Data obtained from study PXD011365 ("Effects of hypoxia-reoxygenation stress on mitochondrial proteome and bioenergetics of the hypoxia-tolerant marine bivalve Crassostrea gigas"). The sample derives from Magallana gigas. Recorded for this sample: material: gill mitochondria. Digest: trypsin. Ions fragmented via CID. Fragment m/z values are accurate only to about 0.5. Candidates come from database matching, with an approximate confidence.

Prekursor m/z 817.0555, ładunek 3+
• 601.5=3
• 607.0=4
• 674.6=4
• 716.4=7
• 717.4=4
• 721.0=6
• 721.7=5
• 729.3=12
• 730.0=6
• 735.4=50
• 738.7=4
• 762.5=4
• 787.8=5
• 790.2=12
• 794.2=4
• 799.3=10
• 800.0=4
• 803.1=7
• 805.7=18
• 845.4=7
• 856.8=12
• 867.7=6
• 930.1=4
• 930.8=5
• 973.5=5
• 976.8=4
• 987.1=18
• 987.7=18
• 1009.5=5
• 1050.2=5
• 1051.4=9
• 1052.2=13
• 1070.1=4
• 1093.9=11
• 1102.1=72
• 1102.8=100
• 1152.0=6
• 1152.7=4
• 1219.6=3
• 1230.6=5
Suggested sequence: FVTENM(+15.99)DRPIQEQEFAFGFK
Match probability: 99%
Lower-ranked matches: -
Modified residues: oxidation on M6
Chemical formula: C111H161N27O34S
Theoretical neutral mass: 2448.1420 Da
Mass error: +1.1 ppm
Backbone bonds with an ion: 13 of 19
Assigned peaks: 674.6 = b11(2+), 716.4 = y6, 717.4 = y6 13C, 721.0 = y12(2+), 735.4 = y18(3+), 790.2 = y13-H2O(2+), 799.3 = y13(2+), 803.1 = b13(2+), 845.4 = y7, 856.8 = y14(2+), 930.1 = y15(2+), 973.5 = y8, 987.1 = y16(2+), 1009.5 = b8, 1050.2 = b17(2+), 1051.4 = y17(2+), 1102.1 = y18(2+), 1219.6 = b10, 1230.6 = y10